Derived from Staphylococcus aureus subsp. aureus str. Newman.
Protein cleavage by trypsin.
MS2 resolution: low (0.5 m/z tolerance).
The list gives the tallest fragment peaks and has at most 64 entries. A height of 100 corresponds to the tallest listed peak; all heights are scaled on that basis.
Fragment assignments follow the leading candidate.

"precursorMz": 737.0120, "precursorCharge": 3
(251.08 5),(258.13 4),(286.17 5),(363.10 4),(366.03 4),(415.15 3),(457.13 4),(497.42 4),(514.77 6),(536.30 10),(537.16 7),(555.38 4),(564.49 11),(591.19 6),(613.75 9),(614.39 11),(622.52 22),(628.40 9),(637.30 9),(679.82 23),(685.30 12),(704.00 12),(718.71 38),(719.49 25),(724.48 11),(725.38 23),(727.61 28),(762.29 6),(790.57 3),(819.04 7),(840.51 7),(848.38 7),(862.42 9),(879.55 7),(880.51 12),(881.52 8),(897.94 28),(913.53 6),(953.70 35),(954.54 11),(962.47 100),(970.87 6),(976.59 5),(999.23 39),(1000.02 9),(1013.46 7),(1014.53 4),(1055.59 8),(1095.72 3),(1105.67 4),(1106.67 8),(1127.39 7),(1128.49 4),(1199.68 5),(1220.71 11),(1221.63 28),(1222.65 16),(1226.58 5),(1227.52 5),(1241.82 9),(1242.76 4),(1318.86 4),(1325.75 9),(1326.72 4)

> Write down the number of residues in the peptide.
Number of residues: 19.

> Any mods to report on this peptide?
Yes, modified as follows: a heavy SILAC label on K19.

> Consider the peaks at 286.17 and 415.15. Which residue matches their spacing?
Observed 128.98, residue mass 129.04, matched to glutamate (E).

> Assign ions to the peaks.
a2: 258.13
b2: 286.17
b3: 415.15
y4: 497.42
y5: 628.40
b12(2+): 685.30
y6: 725.38
y13(2+): 790.57
y14(2+): 819.04
y7: 840.51
y15(2+) or b8-18: 862.42
b8: 880.51
b8 isotope: 881.52
y16(2+): 897.94
b16(2+): 913.53
y17-18(2+): 953.70
y17(2+): 962.47
b9-18: 976.59
y18(2+): 1055.59

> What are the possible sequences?
VWEASGHLNNFNDPMIDNK[+8.0142]
Confidence in the match: 99%
Other possibilities: n/a

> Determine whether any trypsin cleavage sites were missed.
None present.